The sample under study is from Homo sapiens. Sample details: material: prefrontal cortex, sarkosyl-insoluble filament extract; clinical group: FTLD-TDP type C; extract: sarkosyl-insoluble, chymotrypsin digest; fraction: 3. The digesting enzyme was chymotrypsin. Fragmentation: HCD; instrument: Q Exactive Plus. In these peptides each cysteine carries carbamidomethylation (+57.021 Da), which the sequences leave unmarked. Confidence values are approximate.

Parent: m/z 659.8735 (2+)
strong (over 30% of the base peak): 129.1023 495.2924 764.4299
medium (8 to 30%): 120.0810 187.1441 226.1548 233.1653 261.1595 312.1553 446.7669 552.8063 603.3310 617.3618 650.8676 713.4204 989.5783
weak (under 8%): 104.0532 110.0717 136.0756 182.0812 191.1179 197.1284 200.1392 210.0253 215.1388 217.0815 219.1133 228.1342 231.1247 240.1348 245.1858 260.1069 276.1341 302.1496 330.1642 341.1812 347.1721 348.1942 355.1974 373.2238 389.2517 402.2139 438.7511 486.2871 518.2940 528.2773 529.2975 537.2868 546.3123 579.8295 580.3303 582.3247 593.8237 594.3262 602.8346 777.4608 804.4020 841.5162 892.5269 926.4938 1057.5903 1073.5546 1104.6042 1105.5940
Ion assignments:
y3: 389.25
y4: 518.29
y5: 617.36
y6: 764.43
y7: 892.53
y7++: 446.77
y8: 989.58
y8++: 495.29
y9: 1104.60
y9++: 552.81
y10++: 603.33
b2: 215.14
b3: 330.16
b10++: 594.33
y8-H2O++: 486.29
b2-H2O: 197.13
b3-H2O: 312.16
a2: 187.14
p-H2O++: 650.87
internal TD: 217.08
internal PK: 226.15
internal DPK: 341.18
internal PKF: 373.22
F immonium: 120.08
Likeliest peptide: LTDPKFVERTL [high, 99%]
Modified residues: none
Elemental formula: C60H99N15O18
Theoretical neutral mass: 1317.7293 Da
Error: +2.4 ppm
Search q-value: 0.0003
From protein: Ubiquitin-like modifier-activating enzyme 1 (UBA1, P22314)
Observed mass: 1317.732 Da
Order not fixed by the main ion series: R9-T10